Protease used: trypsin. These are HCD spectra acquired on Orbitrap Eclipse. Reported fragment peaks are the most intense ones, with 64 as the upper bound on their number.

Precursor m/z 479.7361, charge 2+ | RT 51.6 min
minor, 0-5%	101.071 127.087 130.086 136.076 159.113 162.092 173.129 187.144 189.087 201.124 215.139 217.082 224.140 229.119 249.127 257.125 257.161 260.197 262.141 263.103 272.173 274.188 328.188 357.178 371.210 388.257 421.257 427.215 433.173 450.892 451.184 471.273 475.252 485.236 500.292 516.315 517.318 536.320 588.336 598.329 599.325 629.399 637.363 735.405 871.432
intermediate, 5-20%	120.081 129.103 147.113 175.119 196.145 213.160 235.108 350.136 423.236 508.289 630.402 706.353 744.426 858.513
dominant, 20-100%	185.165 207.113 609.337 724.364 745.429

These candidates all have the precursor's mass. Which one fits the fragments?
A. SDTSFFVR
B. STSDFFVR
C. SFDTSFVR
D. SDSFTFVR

C
Number of matched b and y ions: 5 for A, 5 for B, 10 for C and 4 for D.

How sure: 99%
Peaks accounted for: 175.119 (y1 +R) | 274.188 (y2 +V) | 421.257 (y3 +F) | 508.289 (y4 +S) | 609.337 (y5 +T) | 724.364 (y6 +D) | 871.432 (y7 +F) | 235.108 (b2 +SF) | 350.136 (b3 +D) | 451.184 (b4 +T) | 257.161 (y2-NH3) | 706.353 (y6-H2O) | 427.215 (y7-H2O++) | 433.173 (b4-H2O) | 207.113 (a2) | 189.087 (internal TS) | 217.082 (internal DT) | 263.103 (internal FD) | 120.081 (Imm-F)
Probably co-isolated: VLDLQQIK/2 at m/z 478.79, with 147.113 (y1) | 213.160 (b2) | 260.197 (y2) | 328.188 (b3) | 388.257 (y3) | 516.315 (y4) | 629.399 (y5) | 744.426 (y6)